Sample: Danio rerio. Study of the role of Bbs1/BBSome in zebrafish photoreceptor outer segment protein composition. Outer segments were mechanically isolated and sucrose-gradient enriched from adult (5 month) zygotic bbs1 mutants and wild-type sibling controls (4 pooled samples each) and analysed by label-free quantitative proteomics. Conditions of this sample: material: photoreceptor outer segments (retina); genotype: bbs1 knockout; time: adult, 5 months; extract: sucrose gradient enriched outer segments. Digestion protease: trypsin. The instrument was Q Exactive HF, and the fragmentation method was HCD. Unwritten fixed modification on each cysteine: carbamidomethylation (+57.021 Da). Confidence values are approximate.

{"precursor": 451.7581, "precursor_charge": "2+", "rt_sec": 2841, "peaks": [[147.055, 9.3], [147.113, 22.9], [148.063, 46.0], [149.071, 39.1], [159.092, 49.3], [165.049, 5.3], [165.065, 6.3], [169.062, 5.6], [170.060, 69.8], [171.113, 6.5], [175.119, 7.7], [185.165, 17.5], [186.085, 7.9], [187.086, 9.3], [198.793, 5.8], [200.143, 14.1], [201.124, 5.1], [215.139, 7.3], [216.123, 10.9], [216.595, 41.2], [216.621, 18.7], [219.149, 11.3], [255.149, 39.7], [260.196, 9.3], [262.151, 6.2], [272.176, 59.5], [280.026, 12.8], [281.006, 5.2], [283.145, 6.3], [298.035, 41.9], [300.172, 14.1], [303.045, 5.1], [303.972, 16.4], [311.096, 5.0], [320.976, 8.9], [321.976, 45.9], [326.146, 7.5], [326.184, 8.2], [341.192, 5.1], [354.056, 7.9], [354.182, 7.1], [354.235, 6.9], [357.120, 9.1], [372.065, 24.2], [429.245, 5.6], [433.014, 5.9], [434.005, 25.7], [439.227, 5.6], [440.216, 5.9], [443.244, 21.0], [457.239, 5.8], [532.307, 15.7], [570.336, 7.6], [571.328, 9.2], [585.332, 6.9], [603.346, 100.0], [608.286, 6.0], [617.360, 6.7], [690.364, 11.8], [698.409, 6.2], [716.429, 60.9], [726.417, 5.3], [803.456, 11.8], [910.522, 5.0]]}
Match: WLANGTLK (confident, 98%)
Modifications: none | Chemical formula: C42H67N11O11 | Explained intensity: 34% | Backbone bonds with an ion: 5 of 7 | Protein match: Long-chain-fatty-acid--CoA ligase 6 (acsl6, A0AC58IBQ5) | Position in protein: 568-575 | Taxon: Danio rerio | Observed mass: 901.502 Da
Annotated peaks: 147.113 y1; 260.196 y2; 532.307 y5; 603.346 y6; 716.429 y7; 300.172 b2; 201.124 y4-NH3^2; 585.332 y6-H2O; 698.409 y7-H2O; 272.176 a2; 443.244 p-NH3^2; 159.092 imm(W)